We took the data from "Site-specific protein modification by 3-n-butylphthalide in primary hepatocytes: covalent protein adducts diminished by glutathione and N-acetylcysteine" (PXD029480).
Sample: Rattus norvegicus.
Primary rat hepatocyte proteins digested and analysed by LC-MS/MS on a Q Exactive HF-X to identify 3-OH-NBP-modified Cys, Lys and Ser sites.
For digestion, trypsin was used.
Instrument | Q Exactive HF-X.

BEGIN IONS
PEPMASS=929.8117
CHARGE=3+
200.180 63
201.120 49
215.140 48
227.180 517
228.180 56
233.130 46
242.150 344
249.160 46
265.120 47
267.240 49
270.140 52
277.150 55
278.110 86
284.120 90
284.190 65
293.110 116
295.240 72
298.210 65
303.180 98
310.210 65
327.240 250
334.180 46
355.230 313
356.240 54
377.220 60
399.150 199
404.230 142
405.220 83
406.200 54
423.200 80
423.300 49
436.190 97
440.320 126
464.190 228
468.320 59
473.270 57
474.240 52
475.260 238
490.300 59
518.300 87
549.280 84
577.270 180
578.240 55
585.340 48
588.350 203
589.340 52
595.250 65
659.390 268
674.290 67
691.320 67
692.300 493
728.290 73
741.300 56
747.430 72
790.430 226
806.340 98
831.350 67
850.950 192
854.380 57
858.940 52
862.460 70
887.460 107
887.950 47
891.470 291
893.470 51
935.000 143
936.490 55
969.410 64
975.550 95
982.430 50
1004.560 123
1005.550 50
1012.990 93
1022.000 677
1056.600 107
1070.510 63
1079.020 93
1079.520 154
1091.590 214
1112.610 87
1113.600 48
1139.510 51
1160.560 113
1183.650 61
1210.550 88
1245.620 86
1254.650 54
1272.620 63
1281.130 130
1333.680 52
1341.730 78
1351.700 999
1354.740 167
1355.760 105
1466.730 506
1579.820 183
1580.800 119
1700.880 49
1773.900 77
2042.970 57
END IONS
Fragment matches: 303.180 y(3) +GAR | 404.230 y(4) +T | 475.260 y(5) +A | 588.350 y(6) +L | 659.390 y(7) +A | 790.430 y(8) +M | 891.470 y(9) +T | 1004.560 y(10) +L | 1091.590 y(11) +S | 1254.650 y(12) +Y | 1351.700 y(13) +P | 1466.730 y(14) +D | 1579.820 y(15) +I | 858.940 y(16)^2 +H | 1773.900 y(17) +G | 887.460 y(17)^2 | 2042.970 y(20) +PGD | 1022.000 y(20)^2 | 1079.020 y(21)^2 +N | 1160.560 y(22)^2 +Y | 1245.620 y(24)^2 +GL | 1281.130 y(25)^2 +A | 298.210 b(3) +ILA | 355.230 b(4) +G | 468.320 b(5) +L | 1333.680 y(13)-H2O | 1012.990 y(20)-H2O^2 | 1070.510 y(21)-NH3^2 | 1272.620 y(25)-NH3^2 | 327.240 a(4) | 215.140 int. LT | 242.150 int. LAG | 334.180 int. GLY | 423.200 int. DGHI | 464.190 int. PGDGH | 577.270 int. PGDGHI | 1079.520 y(21)^2 iso1
Match: ILAGLYNPGDGHIDPYSLTMALATGAR, probability 0.99
Modifications: none; Elemental formula: C124H195N33O38S; Calculated monoisotopic mass: 2786.4061 Da; Source protein: Dimethylglycine dehydrogenase, mitochondrial (Dmgdh, Q63342); Observed mass: 2786.413 Da; Residues whose order the peaks leave open: P8-D10, G25-R27